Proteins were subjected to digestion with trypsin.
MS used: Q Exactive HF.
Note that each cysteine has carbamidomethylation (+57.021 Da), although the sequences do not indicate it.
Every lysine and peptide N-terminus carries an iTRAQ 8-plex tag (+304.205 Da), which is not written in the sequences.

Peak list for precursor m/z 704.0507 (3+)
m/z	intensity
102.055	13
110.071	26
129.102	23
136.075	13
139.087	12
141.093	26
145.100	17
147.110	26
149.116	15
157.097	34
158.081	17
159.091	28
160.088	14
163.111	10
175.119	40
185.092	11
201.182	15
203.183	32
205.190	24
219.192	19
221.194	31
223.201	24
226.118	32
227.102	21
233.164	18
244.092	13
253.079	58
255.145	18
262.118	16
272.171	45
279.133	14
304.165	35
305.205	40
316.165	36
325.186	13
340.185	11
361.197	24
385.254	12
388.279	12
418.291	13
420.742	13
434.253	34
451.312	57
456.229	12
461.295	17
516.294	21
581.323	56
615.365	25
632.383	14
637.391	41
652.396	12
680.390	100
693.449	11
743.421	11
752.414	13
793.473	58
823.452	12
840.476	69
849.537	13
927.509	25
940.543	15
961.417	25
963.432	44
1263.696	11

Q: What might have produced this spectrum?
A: EFVIFNESPQVMLPR
Match probability: 0.99

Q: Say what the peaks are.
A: y1+ at 175.119, y2+ at 272.171, y3+ at 385.254, y4+ at 516.294, y5+ at 615.365, y6+ at 743.421, y7+ at 840.476, y7++ at 420.742, y8+ at 927.509, b1+ at 434.253, b2+ at 581.323, b3+ at 680.390, b4+ at 793.473, b5+ at 940.543, y2-NH3+ at 255.145, y7-NH3+ at 823.452, a3+ at 652.396, PQV internal at 325.186, PQVM internal at 456.229, E immonium at 102.055

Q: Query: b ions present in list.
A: b1, b2, b3, b4 and b5.

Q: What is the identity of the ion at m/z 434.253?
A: The signal at m/z 434.253 corresponds to b1+, namely the first residue (E), charge 1+.

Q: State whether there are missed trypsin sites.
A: Missed cleavages: none.

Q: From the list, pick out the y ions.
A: y1, y2, y3, y4, y5, y6, y7 and y8.